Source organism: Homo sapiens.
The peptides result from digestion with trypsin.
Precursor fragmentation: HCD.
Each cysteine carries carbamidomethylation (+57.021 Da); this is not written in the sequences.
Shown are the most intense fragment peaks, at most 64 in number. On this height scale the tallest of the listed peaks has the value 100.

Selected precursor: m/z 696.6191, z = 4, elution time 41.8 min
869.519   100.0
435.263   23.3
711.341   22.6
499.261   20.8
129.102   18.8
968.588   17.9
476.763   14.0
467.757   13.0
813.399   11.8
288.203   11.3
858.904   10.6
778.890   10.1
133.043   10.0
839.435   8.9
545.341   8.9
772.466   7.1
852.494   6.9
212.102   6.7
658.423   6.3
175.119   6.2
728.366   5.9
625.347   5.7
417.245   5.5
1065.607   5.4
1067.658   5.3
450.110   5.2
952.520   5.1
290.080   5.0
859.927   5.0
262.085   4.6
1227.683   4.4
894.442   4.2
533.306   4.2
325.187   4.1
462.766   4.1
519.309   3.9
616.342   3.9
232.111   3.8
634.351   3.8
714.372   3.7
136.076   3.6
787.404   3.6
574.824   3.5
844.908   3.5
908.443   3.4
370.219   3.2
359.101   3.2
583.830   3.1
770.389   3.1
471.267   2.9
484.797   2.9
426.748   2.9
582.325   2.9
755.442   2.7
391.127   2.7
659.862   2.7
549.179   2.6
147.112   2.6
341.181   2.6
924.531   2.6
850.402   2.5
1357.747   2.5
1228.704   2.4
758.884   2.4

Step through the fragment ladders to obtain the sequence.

The uncharged mass of the precursor at m/z 696.6191 (4+) is 2782.447 Da.

y fragments, read from the C-terminus, starting with one water and one proton (19.018):
y1 175.119: +156.101 = R
y2 288.203: +113.084 = L/I
y3 417.245: +129.042 = E
y4 545.341: +128.096 = K
y5 658.423: +113.082 = L/I
y6 772.466: +114.043 = N
y7 869.519: +97.053 = P
y8 968.588: +99.069 = V
y9 1067.658: +99.070 = V
y10 1227.683: +160.025 = C(+57.02)
Intact peptide (MH+) less the final y ion: 1555.77 = a stretch that the mass alone does not identify

The b series is read from the N-terminus and starts from a proton (1.007):
b 370.219: +369.212 = a stretch that the mass alone does not identify
b 499.261: +129.042 = E
b 711.341: +212.080 = perhaps D + P (order unknown)
b 839.435: +128.094 = K
b 952.520: +113.085 = L/I
b 1065.607: +113.087 = L/I

b 1065.607 plus y 1227.683 differs from the neutral mass plus two protons by 491.17 = a stretch that the mass alone does not identify

What the steps support is <gap 369.212>E<gap 212.080>KLL<gap 491.17>CVVPNLKELR; they leave the rest open. I and L are not distinguished.

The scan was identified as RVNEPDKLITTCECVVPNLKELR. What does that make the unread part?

RVN accounts for the 369.212 gap (calc. 369.212).
PD accounts for the 212.080 gap (calc. 212.080).
TTC[Carbamidomethyl]E accounts for the 491.17 gap (calc. 491.169).
Whole peptide: calculated 2782.447 Da, measured 2782.447.

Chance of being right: 0.99
Fragment matches: [(175.119, "y(1) +R"), (288.203, "y(2) +L"), (417.245, "y(3) +E"), (545.341, "y(4) +K"), (658.423, "y(5) +L"), (772.466, "y(6) +N"), (869.519, "y(7) +P"), (435.263, "y(7)²⁺"), (968.588, "y(8) +V"), (484.797, "y(8)²⁺"), (1067.658, "y(9) +V"), (1227.683, "y(10) +C"), (758.884, "y(12)²⁺ +CE"), (859.927, "y(14)²⁺ +TT"), (370.219, "b(3) +RVN"), (499.261, "b(4) +E"), (711.341, "b(6) +PD"), (839.435, "b(7) +K"), (952.520, "b(8) +L"), (476.763, "b(8)²⁺"), (1065.607, "b(9) +I"), (533.306, "b(9)²⁺"), (583.830, "b(10)²⁺ +T"), (634.351, "b(11)²⁺ +T"), (714.372, "b(12)²⁺ +C"), (778.890, "b(13)²⁺ +E"), (858.904, "b(14)²⁺ +C"), (908.443, "b(15)²⁺ +V"), (755.442, "y(6)-NH3"), (852.494, "y(7)-NH3"), (426.748, "y(7)-NH3²⁺"), (467.757, "b(8)-H2O²⁺"), (574.824, "b(10)-H2O²⁺"), (625.347, "b(11)-H2O²⁺"), (471.267, "a(4)"), (924.531, "a(8)"), (212.102, "int(PN)"), (262.085, "int(TC)"), (290.080, "int(CE)"), (325.187, "int(PNL)"), (341.181, "int(PDK)"), (391.127, "int(TCE)"), (450.110, "int(CEC)"), (549.179, "int(CECV)"), (582.325, "int(PNLKE)"), (133.043, "immonium C(cam)")]